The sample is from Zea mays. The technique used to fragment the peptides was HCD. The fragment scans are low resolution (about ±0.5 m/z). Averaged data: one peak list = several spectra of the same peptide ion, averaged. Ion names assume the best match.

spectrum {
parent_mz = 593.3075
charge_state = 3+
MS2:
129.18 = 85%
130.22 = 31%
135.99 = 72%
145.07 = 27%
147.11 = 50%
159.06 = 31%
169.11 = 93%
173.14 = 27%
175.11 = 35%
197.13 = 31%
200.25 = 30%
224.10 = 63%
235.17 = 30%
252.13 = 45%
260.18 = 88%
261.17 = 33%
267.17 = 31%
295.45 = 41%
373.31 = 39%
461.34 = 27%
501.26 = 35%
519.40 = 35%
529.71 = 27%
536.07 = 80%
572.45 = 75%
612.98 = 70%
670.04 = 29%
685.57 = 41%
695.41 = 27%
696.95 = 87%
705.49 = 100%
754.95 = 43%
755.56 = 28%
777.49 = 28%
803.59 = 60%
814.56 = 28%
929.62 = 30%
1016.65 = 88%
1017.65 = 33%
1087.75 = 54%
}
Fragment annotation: 129.18 -> y1-H2O | 145.07 -> a2 | 147.11 -> y1 | 173.14 -> b2 | 252.13 -> b3-H2O | 260.18 -> y2 | 373.31 -> y3 | 501.26 -> y4 | 572.45 -> y5 | 612.98 -> y11(2+) | 670.04 -> y12(2+) | 685.57 -> y6 | 705.49 -> y13(2+) | 754.95 -> y14(2+) | 803.59 -> y15(2+) | 814.56 -> y7 | 929.62 -> y8 | 1016.65 -> y9 | 1017.65 -> y9 iso1 | 1087.75 -> y10
Matches:
* N[Deamidated]GPVANHASDELAQILK | 0.99
Formula: C76H124N22O27
Cleavages seen: 15 of 16
Residues whose order the peaks leave open: N1-G2